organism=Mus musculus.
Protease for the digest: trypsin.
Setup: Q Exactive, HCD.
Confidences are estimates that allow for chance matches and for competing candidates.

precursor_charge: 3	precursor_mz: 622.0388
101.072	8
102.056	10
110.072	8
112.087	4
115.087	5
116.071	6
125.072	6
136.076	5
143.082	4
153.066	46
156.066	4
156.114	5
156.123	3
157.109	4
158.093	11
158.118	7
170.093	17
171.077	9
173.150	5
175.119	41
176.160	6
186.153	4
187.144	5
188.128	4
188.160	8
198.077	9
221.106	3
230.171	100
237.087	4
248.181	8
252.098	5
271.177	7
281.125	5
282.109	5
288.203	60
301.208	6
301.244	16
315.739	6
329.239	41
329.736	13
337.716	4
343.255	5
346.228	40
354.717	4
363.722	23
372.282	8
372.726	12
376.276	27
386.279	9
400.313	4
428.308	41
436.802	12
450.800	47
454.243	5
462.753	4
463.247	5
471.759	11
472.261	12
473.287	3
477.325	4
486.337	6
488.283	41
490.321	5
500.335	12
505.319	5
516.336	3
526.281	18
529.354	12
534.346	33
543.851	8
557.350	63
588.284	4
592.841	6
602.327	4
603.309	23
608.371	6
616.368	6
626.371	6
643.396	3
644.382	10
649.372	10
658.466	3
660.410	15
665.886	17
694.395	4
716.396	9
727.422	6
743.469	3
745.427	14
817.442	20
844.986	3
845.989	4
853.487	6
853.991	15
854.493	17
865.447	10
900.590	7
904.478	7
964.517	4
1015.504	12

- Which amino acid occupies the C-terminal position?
  Lysine, K.

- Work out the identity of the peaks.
  immonium E: 102.056
cleaved tag: 230.171
b(1): 301.208
b(2)(2+): 329.736
y(1): 376.276
b(3)(2+): 386.279
b(4)(2+): 450.800
y(2): 477.325
b(5)(2+): 500.335
y(3)-H2O: 516.336
y(3): 534.346
b(6)(2+): 543.851
b(7)(2+): 608.371
precursor-NH3(3+): 616.368
y(4): 649.372
b(2): 658.466
b(8)(2+): 665.886
b(9)(2+): 694.395
y(6): 865.447
b(4): 900.590
y(7): 964.517

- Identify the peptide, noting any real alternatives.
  {"(tmt)-AK(tmt)IEVSEDGTK(tmt)": "99%"}

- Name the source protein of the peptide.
  Glia-derived nexin (Serpine2, Q07235), residues 342 to 352.

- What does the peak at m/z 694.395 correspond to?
  m/z 694.395 corresponds to b(9)(2+), i.e. the first 9 residues (AKIEVSEDG), charge 2+.

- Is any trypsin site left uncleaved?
  1; cleavage was missed after K2.

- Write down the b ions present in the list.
  b1, b2, b3, b4, b5, b6, b7, b8 and b9.